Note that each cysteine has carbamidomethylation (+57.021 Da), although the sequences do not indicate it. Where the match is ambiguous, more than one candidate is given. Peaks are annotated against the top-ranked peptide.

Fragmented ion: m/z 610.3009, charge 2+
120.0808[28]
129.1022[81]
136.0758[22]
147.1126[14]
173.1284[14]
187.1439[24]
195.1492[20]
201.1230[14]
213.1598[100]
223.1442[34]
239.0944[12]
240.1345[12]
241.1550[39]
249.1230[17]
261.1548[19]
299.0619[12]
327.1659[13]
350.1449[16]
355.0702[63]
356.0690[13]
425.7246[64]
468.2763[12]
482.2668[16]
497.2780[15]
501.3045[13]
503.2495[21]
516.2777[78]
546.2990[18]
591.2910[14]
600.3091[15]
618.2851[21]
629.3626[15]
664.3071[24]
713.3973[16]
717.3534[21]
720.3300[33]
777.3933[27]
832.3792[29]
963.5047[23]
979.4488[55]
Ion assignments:
147.1126: y1+
261.1548: y2+
618.2851: y5+
717.3534: y6+
832.3792: y7+
979.4488: y8+
241.1550: b2+
503.2495: b4+
129.1022: y1-H2O+
223.1442: b2-H2O+
213.1598: a2+
120.0808: immonium F
Candidate: [Delta:H(2)C(2)]-LTFDVNQDNK
Confidence: fairly confident
PTMs: an acetaldehyde adduct on the N-terminus
Calculated monoisotopic mass: 1218.5881 Da
Mass error: -0.7 ppm
Protein match: Alpha-2-macroglobulin (LOC127362165, A0A8P4G730)
Protein positions: 1278-1287
Species: Dicentrarchus labrax

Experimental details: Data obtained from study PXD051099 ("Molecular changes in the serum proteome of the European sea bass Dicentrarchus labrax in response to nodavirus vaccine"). The biological source of the sample is Dicentrarchus labrax. Peptides were generated by digestion with trypsin. Measurements were performed with Orbitrap Exploris 480 as the instrument.